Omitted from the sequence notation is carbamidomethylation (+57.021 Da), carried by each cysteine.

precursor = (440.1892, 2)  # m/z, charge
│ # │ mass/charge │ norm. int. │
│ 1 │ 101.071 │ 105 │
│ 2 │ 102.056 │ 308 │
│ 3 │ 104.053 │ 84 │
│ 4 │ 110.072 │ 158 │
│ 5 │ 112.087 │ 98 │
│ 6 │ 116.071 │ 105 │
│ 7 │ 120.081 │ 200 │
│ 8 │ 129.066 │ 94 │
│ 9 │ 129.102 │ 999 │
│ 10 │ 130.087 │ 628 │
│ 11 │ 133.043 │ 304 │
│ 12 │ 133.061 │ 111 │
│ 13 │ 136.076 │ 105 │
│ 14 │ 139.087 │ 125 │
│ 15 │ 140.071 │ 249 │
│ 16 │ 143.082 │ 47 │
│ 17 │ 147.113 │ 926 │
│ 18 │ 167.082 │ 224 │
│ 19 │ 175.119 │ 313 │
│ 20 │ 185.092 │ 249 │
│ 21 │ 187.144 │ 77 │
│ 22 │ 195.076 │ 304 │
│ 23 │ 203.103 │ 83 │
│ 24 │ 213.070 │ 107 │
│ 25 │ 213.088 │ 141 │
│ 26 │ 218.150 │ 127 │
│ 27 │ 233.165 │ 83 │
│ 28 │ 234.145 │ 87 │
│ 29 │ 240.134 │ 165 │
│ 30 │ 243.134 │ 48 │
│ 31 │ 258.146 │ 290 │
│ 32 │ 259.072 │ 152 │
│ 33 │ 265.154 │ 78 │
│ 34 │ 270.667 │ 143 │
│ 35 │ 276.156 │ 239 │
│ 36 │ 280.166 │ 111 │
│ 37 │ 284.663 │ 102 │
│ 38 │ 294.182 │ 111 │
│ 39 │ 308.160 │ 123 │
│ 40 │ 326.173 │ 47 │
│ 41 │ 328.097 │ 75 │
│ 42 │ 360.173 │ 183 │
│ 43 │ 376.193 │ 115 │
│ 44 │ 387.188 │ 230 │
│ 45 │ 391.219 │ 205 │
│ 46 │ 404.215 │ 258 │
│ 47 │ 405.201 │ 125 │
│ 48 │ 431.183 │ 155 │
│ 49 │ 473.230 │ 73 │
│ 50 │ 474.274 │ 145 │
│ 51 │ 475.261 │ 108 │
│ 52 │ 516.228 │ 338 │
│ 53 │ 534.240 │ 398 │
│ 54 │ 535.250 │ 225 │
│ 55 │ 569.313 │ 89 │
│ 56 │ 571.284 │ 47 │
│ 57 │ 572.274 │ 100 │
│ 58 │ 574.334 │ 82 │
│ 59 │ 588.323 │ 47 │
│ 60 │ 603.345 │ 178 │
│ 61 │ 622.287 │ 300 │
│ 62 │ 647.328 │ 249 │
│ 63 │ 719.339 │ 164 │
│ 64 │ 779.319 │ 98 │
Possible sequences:
1. CPSMGAEK - 0.99
Modifications: only the fixed ones
Calculated mass: 878.3626 Da
Error: +1.4 ppm
Share of listed intensity explained: 44%
Bond coverage: 6 of 7
Organism: Homo sapiens
Measured neutral mass: 878.364 Da
Order taken from the database: G5-A6
Fragment ions:
mz,ion
102.056,imm E
104.053,imm M
129.102,y1-18
130.087,y1-17
133.043,a1
147.113,y1
258.146,y2-18
276.156,y2
360.173,y7(2+)
387.188,y4-17
404.215,y4
431.183,p-18(2+)
535.250,y5
622.287,y6
719.339,y7

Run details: Source species: Homo sapiens. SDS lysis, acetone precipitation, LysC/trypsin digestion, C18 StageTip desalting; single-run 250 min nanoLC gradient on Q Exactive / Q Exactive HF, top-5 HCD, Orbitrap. The sample: material: cell line; strain: OVISE. The digestion used trypsin. Dissociation method: HCD.